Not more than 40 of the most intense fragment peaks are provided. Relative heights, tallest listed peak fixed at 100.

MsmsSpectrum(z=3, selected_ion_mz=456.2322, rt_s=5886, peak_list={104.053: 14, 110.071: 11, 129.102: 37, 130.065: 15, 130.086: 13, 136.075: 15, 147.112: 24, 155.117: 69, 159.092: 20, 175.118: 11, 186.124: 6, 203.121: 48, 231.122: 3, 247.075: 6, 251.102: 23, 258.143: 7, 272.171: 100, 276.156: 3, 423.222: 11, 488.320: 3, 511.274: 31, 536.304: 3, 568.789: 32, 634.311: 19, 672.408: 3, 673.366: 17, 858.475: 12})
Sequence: VMDYGKHLFEK
How sure: secure
PTMs: none
Calculated mass: 1365.6751 Da
Mass error: -0.2 ppm
Intensity explained: 56%
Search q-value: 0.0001
Species: Pseudomonas putida
Neutral mass: 1365.675 Da
Fragment ions: 104.05 immonium M; 110.07 immonium H; 129.10 y1-H2O; 130.09 y1-NH3; 136.08 immonium Y; 147.11 y1; 186.12 GK internal; 203.12 a2; 247.08 MD internal; 258.14 y2-H2O; 276.16 y2; 423.22 y3; 511.27 y8++; 536.30 y4; 568.79 y9++; 634.31 y10++; 673.37 y5; 858.48 y7

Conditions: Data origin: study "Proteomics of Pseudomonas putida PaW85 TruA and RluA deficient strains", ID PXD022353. Sample origin: Pseudomonas putida KT2440. Sample conditions: strain: PaW85 (KT2440 isogenic); material: whole cells; genotype: truA deletion; medium: M9 glucose + casamino acids; time: mid-log phase. Digested with trypsin. Recorded on LTQ Orbitrap XL.